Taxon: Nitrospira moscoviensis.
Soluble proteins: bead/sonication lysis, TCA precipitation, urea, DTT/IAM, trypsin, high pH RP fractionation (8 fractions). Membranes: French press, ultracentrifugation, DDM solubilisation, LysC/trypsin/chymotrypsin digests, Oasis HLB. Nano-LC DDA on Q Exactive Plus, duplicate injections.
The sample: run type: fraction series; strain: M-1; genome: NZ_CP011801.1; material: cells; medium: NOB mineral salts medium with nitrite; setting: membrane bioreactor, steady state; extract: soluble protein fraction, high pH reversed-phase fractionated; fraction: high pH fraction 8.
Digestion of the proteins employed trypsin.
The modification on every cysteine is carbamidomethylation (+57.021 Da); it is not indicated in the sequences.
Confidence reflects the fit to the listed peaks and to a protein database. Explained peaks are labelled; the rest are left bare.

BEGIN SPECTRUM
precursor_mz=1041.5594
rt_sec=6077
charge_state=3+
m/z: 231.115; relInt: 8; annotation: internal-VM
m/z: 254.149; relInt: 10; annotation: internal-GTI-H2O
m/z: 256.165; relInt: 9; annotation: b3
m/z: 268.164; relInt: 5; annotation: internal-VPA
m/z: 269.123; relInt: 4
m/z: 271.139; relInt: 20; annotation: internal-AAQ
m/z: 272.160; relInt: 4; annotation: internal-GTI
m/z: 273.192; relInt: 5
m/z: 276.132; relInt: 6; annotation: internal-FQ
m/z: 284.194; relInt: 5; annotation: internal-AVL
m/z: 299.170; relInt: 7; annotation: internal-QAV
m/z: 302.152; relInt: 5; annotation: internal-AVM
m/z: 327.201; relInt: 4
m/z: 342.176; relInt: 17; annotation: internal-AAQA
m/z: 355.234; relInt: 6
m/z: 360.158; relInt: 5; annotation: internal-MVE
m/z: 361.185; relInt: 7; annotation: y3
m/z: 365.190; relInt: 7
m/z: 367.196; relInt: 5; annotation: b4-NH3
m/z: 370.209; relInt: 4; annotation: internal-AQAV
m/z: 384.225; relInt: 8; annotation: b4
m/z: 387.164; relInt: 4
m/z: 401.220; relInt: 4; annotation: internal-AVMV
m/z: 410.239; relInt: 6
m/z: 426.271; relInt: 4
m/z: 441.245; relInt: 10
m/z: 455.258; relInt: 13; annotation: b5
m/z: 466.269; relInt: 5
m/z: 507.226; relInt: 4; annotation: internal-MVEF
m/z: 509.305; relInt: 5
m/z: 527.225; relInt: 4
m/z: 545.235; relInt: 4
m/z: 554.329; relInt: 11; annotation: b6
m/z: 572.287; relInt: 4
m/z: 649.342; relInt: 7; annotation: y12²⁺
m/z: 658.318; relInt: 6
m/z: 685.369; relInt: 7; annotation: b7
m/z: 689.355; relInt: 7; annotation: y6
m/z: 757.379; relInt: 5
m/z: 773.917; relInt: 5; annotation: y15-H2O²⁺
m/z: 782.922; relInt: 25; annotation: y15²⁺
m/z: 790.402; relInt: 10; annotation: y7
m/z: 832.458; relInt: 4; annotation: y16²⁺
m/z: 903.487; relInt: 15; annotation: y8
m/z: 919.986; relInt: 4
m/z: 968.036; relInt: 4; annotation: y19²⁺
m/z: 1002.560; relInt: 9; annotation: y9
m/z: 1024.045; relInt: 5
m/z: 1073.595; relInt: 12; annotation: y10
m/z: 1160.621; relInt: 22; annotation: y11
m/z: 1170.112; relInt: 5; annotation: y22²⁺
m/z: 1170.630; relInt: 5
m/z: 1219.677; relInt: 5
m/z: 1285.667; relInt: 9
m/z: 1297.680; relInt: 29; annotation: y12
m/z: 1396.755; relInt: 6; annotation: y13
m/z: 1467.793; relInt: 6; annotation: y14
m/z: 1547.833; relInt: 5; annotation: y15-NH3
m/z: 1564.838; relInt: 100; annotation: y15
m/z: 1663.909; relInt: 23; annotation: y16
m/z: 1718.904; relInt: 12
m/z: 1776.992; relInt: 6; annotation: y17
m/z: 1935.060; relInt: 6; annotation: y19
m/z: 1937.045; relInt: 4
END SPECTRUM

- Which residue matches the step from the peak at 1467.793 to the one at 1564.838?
  Observed 97.045, residue mass 97.053, matched to proline (P).

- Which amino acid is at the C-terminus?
  R (arginine).

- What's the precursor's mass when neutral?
  (m/z − 1.00728) × 3 = 3121.656 Da.

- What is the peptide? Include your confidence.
    LAAQAVMVEFQGTIVPAVHSAVLTSQIGER (confidence 99%)

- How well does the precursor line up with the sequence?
  By calculation the m/z is 1041.5604, which means an error of -1.0 ppm.

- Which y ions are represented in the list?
  y3, y6, y7, y8, y9, y10, y11, y12, y13, y14, y15, y16, y17, y19 and y22.